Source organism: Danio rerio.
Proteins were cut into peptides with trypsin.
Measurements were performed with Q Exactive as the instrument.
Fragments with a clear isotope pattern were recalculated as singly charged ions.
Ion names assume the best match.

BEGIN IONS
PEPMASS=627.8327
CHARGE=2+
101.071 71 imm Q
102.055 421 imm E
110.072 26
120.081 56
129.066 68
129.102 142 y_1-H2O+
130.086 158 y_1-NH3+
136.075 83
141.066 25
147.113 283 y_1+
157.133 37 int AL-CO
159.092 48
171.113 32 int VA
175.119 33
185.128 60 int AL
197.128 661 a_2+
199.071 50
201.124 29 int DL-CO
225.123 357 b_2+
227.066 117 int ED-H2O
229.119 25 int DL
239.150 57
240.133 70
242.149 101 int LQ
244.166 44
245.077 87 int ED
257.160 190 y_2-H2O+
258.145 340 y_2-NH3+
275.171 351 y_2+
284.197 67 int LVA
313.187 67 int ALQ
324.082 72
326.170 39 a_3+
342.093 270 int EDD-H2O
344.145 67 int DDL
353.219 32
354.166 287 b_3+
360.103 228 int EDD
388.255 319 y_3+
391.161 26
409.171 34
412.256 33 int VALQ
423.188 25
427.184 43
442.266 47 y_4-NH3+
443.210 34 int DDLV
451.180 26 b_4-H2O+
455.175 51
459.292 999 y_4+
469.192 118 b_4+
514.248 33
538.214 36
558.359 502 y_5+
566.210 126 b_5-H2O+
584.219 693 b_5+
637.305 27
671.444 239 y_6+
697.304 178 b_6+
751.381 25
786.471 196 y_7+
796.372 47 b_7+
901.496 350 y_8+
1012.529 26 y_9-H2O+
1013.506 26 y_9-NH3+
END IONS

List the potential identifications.
(-17.03)-QLEDDLVALQK
Chance of being right: 99%

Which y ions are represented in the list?
y1, y2, y3, y4, y5, y6, y7 and y8.

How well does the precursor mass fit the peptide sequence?
Theory gives m/z 627.8324; the error is then +0.4 ppm.